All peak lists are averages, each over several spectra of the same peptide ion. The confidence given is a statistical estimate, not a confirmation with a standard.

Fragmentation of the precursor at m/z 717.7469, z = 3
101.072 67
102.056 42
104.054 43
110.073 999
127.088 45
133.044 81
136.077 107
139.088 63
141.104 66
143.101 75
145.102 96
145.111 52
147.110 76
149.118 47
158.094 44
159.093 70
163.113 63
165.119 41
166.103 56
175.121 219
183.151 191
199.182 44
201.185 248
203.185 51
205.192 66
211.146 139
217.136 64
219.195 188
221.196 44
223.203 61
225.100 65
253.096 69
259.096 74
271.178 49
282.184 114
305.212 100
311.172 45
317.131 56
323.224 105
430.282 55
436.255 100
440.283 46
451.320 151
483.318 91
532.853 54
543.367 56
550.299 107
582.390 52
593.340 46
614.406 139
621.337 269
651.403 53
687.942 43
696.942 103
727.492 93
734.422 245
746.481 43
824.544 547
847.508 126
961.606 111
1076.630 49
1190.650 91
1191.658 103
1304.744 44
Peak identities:
104.054: imm. M
110.073: imm. H
158.094: y(1)-17
175.121: y(1)
183.151: int PL-28
211.146: int PL
225.100: int DH-28
253.096: int DH
271.178: y(2)-17
282.184: int PLA
305.212: tag ion
430.282: y(4)
436.255: b(1)
543.367: y(5)
550.299: b(2)
593.340: a(3)
614.406: y(6)
621.337: b(3)
727.492: y(7)
734.422: b(4)
824.544: y(8)
847.508: b(5)
961.606: y(9)
1076.630: y(10)
1190.650: b(8)
1191.658: y(11)
1304.744: y(12)
Candidates:
1) (itraq8)-MNAIIIDDHPLAIAAIR - 0.99
Modified residues: an iTRAQ 8-plex tag on the N-terminus; Formula: C89[13C]7H163N26[15N]O26S; Explained intensity: 61%; Bond coverage: 14 of 16; Protein: DNA-binding transcriptional activator EvgA (evgA, P0ACZ4); Organism: Escherichia coli; Order taken from the database: A14-I16

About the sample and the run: Source species: Escherichia coli. The peptide ions were fragmented by HCD.